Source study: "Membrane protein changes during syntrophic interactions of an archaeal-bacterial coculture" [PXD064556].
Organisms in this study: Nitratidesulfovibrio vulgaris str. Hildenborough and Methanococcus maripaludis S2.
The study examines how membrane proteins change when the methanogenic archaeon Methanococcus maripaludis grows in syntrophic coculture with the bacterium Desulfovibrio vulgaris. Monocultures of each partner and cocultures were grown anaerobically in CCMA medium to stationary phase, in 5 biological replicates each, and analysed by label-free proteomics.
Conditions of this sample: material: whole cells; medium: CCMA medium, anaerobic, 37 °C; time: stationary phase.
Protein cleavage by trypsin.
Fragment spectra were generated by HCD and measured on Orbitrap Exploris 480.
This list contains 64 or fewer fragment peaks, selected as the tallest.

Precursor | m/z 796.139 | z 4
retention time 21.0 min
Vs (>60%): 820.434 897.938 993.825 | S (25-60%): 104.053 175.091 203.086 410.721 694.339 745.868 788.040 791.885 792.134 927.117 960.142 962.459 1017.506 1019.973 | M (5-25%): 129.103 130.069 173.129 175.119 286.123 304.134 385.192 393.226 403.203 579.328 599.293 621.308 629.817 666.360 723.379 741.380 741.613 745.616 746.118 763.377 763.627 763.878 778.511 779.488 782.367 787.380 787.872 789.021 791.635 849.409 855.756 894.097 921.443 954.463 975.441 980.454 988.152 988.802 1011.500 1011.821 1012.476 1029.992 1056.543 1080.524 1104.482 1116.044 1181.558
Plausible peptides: {"MATVVDRQNKDEPGYRPMSADPGSSVAFR": "almost certain"}
PTMs: none
Elemental formula: C134H213N41O45S2
Matched intensity: 83%
Bonds covered: 16 of 28
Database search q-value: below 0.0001
Taxon: Nitratidesulfovibrio vulgaris
Residues whose order the peaks leave open: R7-K10, G14-D21, S25-V26, A27-F28
Fragment ions: 175.119 y1, 393.226 y3, 579.328 y5, 666.360 y6, 723.379 y7, 820.434 y8, 410.721 y8 2+, 849.409 y16 2+, 897.938 y17 2+, 962.459 y18 2+, 1019.973 y19 2+, 855.756 y23 3+, 894.097 y24 3+, 927.117 y25 3+, 960.142 y26 3+, 993.825 y27 3+, 745.616 y27 4+, 1017.506 y28 3+, 763.377 y28 4+, 203.086 b2, 304.134 b3, 403.203 b4, 629.817 b11 2+, 694.339 b12 2+, 1181.558 b21 2+, 788.040 b21 3+, 286.123 b3-H2O, 385.192 b4-H2O, 599.293 b6-H2O, 621.308 b11-NH3 2+, 175.091 a2, 791.635 parent-H2O 4+, 791.885 parent-NH3 4+, 104.053 imm. M, 745.868 y27 4+ isotope, 746.118 y27 4+ 2nd isotope, 763.627 y28 4+ isotope, 763.878 y28 4+ 2nd isotope, 792.134 parent-NH3 4+ isotope